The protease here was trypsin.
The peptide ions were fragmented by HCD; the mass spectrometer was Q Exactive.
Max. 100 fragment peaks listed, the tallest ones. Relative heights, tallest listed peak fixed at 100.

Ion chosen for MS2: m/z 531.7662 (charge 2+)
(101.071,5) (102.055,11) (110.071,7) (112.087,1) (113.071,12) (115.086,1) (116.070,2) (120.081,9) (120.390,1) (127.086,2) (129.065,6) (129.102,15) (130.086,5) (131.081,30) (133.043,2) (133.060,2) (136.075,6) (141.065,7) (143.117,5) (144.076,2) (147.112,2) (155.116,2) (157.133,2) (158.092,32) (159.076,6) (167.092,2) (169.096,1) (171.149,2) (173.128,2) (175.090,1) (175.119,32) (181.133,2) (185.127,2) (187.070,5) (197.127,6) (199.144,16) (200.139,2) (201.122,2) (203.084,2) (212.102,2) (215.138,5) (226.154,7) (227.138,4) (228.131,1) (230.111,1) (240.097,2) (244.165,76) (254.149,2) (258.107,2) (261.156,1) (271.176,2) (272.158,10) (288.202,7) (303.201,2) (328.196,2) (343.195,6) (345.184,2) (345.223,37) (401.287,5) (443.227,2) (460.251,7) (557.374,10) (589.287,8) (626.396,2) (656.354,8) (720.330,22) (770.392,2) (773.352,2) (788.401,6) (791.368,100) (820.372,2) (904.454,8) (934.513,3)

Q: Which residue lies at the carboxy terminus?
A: Arginine [R].

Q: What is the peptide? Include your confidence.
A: {"(+57.02)-TIAMEDGLR": "90%"}

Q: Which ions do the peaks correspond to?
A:
175.119: y1
288.202: y2
345.223: y3
460.251: y4
589.287: y5
720.330: y6
791.368: y7
904.454: y8
159.076: b1
272.158: b2
343.195: b3
158.092: y1-NH3
271.176: y2-NH3
328.196: y3-NH3
443.227: y4-NH3
773.352: y7-H2O
254.149: b2-H2O
131.081: a1
244.165: a2
157.133: int IA-CO
175.090: int AM-CO
185.127: int IA
203.084: int AM
102.055: imm E
112.087: imm R-NH3

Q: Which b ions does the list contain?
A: b1, b2 and b3.

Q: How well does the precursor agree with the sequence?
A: The theoretical value, m/z 531.7660, yields a relative error of +0.3 ppm.

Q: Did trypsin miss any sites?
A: None were missed.